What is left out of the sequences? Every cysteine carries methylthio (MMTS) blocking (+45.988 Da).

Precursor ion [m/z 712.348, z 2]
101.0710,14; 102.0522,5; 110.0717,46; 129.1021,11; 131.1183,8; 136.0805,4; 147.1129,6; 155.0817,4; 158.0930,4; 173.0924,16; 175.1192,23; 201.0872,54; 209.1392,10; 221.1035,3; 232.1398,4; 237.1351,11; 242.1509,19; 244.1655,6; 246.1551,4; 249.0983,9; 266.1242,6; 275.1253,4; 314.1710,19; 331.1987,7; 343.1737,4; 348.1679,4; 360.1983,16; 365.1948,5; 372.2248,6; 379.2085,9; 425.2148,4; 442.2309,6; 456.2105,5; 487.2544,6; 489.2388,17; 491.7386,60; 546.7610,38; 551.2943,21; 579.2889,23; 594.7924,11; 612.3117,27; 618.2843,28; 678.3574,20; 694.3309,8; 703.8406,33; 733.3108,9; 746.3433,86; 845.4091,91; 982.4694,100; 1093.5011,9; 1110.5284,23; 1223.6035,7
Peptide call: AELQHVQEENAR [confident]
Theoretical neutral mass: 1422.6852 Da
Bonds covered: 10 of 11
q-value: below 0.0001
From protein: Transport and Golgi organization protein 1 homolog (MIA3, A0A8V0YZN6)
Protein positions: 1424-1435
Organism: Gallus gallus
Residues whose order the peaks leave open: A1-E2
Identified fragments: 101.0710 is immonium Q | 110.0717 is immonium H | 158.0930 is y1-NH3+ | 173.0924 is a2+ | 175.1192 is y1+ | 201.0872 is b2+ | 209.1392 is int HV-CO | 237.1351 is int HV | 242.1509 is int LQ | 246.1551 is y2+ | 266.1242 is int QH | 314.1710 is b3+ | 343.1737 is y3-NH3+ | 360.1983 is y3+ | 365.1948 is int QHV | 379.2085 is int LQH | 442.2309 is b4+ | 489.2388 is y4+ | 491.7386 is y8++ | 546.7610 is y9-H2O++ | 551.2943 is a5+ | 579.2889 is b5+ | 612.3117 is y10++ | 618.2843 is y5+ | 678.3574 is b6+ | 703.8406 is prec-NH3++ | 746.3433 is y6+ | 845.4091 is y7+ | 982.4694 is y8+ | 1093.5011 is y9-NH3+ | 1110.5284 is y9+ | 1223.6035 is y10+

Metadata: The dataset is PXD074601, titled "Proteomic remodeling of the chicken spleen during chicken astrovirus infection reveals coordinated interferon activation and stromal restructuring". The sample under study is from Gallus gallus. The digest was prepared with trypsin. The experiment used Q Exactive as its mass spectrometer.